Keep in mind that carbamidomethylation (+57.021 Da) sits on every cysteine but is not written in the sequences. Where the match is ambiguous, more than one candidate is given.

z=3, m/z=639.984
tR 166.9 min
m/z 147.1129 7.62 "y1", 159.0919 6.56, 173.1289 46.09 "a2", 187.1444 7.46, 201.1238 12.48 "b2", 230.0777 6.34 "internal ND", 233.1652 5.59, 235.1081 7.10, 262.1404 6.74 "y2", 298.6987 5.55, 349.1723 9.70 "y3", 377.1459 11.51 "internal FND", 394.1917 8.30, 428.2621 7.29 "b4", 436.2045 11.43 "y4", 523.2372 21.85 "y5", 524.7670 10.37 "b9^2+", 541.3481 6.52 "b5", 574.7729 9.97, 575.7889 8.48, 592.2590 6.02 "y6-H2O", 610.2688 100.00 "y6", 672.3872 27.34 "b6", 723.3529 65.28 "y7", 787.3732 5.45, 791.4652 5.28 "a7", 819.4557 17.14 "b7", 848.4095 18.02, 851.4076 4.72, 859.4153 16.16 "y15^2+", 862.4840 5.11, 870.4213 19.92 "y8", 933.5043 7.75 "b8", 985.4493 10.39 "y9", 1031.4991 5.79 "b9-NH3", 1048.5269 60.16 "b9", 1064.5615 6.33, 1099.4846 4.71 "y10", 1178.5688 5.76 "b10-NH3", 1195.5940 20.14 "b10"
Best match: SLARLMFNDFLSSSSDK
Posterior probability: 99%
Competing matches: none
Molecular formula: C83H132N22O28S
Calculated mass: 1916.9302 Da
Bond coverage: 14 of 16
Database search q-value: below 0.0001
Protein: Hydroxymethylglutaryl-CoA synthase, mitochondrial (Hmgcs2, P54869)
Protein's organism: Mus musculus
Precursor neutral mass: 1916.930 Da

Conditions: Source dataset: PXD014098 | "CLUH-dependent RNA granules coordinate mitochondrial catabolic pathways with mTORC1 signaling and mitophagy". Sample source (organism): Mus musculus. Conditions of this sample: material: primary hepatocytes; genotype: liver-specific Cluh knockout. Digested with trypsin. Run on Q Exactive, fragmented with HCD.